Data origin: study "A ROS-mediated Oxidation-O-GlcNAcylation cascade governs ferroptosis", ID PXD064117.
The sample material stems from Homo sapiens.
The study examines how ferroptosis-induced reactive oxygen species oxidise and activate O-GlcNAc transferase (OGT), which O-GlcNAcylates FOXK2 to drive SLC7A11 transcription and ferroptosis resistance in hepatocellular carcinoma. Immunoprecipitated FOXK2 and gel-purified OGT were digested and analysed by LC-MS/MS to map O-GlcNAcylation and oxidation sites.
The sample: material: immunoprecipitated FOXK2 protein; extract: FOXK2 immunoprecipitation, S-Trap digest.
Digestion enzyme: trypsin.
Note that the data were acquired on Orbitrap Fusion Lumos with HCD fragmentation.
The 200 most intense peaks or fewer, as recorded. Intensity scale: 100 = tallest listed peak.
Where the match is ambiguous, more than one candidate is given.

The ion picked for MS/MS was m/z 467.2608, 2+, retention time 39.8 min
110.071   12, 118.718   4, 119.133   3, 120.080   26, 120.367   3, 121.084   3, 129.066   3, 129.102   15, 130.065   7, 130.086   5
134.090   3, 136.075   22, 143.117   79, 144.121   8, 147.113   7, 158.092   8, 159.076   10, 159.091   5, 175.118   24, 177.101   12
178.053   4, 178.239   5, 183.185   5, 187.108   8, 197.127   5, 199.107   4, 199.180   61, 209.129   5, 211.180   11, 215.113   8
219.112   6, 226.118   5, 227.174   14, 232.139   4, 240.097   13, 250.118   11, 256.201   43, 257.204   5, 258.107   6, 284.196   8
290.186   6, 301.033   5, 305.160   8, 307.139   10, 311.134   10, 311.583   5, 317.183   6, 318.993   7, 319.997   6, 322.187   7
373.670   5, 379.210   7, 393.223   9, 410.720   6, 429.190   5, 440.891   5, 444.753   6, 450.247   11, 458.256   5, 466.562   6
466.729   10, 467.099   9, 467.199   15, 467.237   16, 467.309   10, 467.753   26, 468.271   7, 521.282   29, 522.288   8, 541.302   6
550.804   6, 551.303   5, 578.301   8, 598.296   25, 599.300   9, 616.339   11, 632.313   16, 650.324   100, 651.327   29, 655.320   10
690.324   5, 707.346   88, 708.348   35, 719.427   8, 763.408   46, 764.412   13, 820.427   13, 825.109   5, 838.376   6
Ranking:
#1 LIE[+57.0215]QAFR (confidence 0.35)
#2 [+57.0215]-LIEQAFR (confidence 0.35)
Positional isomers that this scan does not fully resolve.
Observed mass: 932.507 Da
Labelled peaks (first sequence): 120.080 (imm F); 121.084 (imm F+i); 158.092 (y1-NH3); 175.118 (y1); 199.180 (a2); 227.174 (b2); 305.160 (y2-NH3); 322.187 (y2); 393.223 (y3); 410.720 (y6^2); 458.256 (prec-H2O^2); 521.282 (y4); 522.288 (y4+i); 541.302 (b4); 690.324 (y5-NH3); 707.346 (y5); 708.348 (y5+i); 820.427 (y6)